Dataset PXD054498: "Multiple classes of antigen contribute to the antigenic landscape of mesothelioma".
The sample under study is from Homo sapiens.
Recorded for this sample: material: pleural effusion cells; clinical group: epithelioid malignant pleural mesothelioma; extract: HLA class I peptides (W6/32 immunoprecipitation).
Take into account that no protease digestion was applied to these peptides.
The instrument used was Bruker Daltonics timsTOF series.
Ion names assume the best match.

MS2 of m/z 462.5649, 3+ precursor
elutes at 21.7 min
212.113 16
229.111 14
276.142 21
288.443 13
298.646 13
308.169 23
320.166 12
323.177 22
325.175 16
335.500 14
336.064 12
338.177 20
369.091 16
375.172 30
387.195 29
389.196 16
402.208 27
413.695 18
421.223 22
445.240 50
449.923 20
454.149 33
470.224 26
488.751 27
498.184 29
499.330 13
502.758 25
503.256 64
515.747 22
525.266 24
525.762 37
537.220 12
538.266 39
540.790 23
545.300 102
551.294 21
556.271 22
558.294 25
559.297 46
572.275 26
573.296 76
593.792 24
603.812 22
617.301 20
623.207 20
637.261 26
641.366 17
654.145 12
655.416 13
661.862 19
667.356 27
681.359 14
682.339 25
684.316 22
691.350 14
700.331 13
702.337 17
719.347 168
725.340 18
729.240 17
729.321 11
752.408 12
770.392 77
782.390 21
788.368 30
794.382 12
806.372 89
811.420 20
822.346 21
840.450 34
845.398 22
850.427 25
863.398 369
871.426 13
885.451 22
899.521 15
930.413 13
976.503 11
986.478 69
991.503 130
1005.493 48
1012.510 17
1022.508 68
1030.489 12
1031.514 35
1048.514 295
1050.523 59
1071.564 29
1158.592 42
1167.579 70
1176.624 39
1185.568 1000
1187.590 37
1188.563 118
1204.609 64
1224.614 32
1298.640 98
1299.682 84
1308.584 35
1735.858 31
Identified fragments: y4+ = 572.275; y5+ = 719.347; y6+ = 806.372; y7+ = 863.398; y8+ = 991.503; y9+ = 1048.514; y10+ = 1185.568; y11+ = 1298.640; b3+ = 338.177; b7+ = 667.356; b10++ = 559.297; b11+ = 1204.609; y5-NH3+ = 702.337; y6-H2O+ = 788.368; y7-H2O+ = 845.398; y9-H2O+ = 1030.489; y9-NH3+ = 1031.514; y9-H2O++ = 515.747; y10-H2O+ = 1167.579; b3-H2O+ = 320.166; b7-H2O++ = 325.175; b11-NH3+ = 1187.590; b11-H2O++ = 593.792; a11+ = 1176.624; int LHG = 308.169; int HGK = 323.177; int SFRF = 538.266
Likeliest peptide: SLHGKGSFRFSY
Confidence: almost certain, 99%
PTMs: none
Protein: Complement component C9 (C9, P02748)
Order not fixed by the main ion series: R9-F10